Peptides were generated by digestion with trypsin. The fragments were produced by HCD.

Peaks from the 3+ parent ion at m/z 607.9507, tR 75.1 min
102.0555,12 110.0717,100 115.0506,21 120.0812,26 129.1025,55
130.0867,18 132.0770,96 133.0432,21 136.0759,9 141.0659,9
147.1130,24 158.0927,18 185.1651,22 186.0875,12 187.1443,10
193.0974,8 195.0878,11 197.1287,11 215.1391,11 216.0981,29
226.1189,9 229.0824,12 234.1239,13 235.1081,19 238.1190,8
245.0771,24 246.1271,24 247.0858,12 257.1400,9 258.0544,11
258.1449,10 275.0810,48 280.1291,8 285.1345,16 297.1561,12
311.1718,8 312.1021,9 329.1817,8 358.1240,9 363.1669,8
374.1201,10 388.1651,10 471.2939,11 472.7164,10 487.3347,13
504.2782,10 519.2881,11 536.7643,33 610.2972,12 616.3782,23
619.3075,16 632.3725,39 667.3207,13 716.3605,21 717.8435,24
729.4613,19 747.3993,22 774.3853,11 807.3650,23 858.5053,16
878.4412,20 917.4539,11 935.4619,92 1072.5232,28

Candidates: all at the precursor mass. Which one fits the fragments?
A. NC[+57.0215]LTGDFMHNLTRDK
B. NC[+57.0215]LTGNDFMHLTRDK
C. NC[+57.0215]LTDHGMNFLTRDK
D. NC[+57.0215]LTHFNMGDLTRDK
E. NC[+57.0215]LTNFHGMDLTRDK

E: NC[+57.0215]LTNFHGMDLTRDK.

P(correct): 99%
Ions assigned: 147.1130: y1, 519.2881: y4, 632.3725: y5, 747.3993: y6, 878.4412: y7, 935.4619: y8, 1072.5232: y9, 536.7643: y9²⁺, 610.2972: y10²⁺, 667.3207: y11²⁺, 717.8435: y12²⁺, 774.3853: y13²⁺, 275.0810: b2, 388.1651: b3, 129.1025: y1-H2O, 130.0867: y1-NH3, 917.4539: y8-H2O, 258.0544: b2-NH3, 247.0858: a2, 187.1443: internal LT-CO, 195.0878: internal HG, 197.1287: internal LT-H2O, 215.1391: internal LT, 216.0981: internal TN, 257.1400: internal FH-CO, 285.1345: internal FH, 311.1718: internal LTN-H2O, 329.1817: internal LTN, 363.1669: internal TNF, 110.0717: immonium H, 120.0812: immonium F, 133.0432: immonium C(cam)